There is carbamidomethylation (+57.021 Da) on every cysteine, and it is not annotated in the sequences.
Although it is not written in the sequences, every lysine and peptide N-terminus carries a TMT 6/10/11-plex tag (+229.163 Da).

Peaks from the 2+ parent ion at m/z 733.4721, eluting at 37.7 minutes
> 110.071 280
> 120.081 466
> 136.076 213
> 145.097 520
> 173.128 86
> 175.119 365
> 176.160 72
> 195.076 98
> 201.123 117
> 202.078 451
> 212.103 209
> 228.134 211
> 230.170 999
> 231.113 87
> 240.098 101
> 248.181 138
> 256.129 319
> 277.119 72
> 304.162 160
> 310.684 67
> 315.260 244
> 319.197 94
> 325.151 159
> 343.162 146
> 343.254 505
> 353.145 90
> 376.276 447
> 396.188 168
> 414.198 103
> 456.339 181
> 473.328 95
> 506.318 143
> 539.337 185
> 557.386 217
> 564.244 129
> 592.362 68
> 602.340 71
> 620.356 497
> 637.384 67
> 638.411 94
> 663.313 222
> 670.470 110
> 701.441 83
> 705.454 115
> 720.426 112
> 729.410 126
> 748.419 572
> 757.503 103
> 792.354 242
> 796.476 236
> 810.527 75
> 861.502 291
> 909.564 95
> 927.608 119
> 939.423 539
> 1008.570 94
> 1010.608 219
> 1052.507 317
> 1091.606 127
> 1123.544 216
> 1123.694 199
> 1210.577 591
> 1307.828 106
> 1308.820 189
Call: IITISAVYK
Est. probability: 99%
Modified residues: only the fixed ones | Formula: C64[13C]8H122N12[15N]2O17 | Backbone bonds with an ion: 8 of 8 | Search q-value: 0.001 | Source protein: Glycosyltransferase (EU348_16715, A0A411DQY0) | Position in protein: 149-157 | Order not shown by the fragments: none
Labelled peaks:
> 110.071 280 "unknown"
> 120.081 466 "unknown"
> 136.076 213 "imm Y"
> 145.097 520 "unknown"
> 173.128 86 "unknown"
> 175.119 365 "unknown"
> 176.160 72 "unknown"
> 195.076 98 "unknown"
> 201.123 117 "unknown"
> 202.078 451 "unknown"
> 212.103 209 "unknown"
> 228.134 211 "unknown"
> 230.170 999 "tag ion"
> 231.113 87 "unknown"
> 240.098 101 "unknown"
> 248.181 138 "unknown"
> 256.129 319 "unknown"
> 277.119 72 "unknown"
> 304.162 160 "unknown"
> 310.684 67 "unknown"
> 315.260 244 "a1"
> 319.197 94 "unknown"
> 325.151 159 "unknown"
> 343.162 146 "unknown"
> 343.254 505 "b1"
> 353.145 90 "unknown"
> 376.276 447 "y1"
> 396.188 168 "unknown"
> 414.198 103 "unknown"
> 456.339 181 "b2"
> 473.328 95 "unknown"
> 506.318 143 "unknown"
> 539.337 185 "y2"
> 557.386 217 "b3"
> 564.244 129 "unknown"
> 592.362 68 "unknown"
> 602.340 71 "unknown"
> 620.356 497 "unknown"
> 637.384 67 "unknown"
> 638.411 94 "y3"
> 663.313 222 "unknown"
> 670.470 110 "b4"
> 701.441 83 "unknown"
> 705.454 115 "unknown"
> 720.426 112 "unknown"
> 729.410 126 "unknown"
> 748.419 572 "unknown"
> 757.503 103 "b5"
> 792.354 242 "unknown"
> 796.476 236 "y5"
> 810.527 75 "b6-H2O"
> 861.502 291 "unknown"
> 909.564 95 "y6"
> 927.608 119 "b7"
> 939.423 539 "unknown"
> 1008.570 94 "unknown"
> 1010.608 219 "y7"
> 1052.507 317 "unknown"
> 1091.606 127 "unknown"
> 1123.544 216 "unknown"
> 1123.694 199 "y8"
> 1210.577 591 "unknown"
> 1307.828 106 "unknown"
> 1308.820 189 "unknown"

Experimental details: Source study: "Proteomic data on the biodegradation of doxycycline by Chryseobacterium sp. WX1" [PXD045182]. Sample source (organism): Chryseobacterium sp. P567. The sample: strain: WX1; material: cells; time: 24 h; medium: doxycycline degradation medium. Cleaved with trypsin. Fragmentation by HCD; spectra measured on Orbitrap Exploris 480.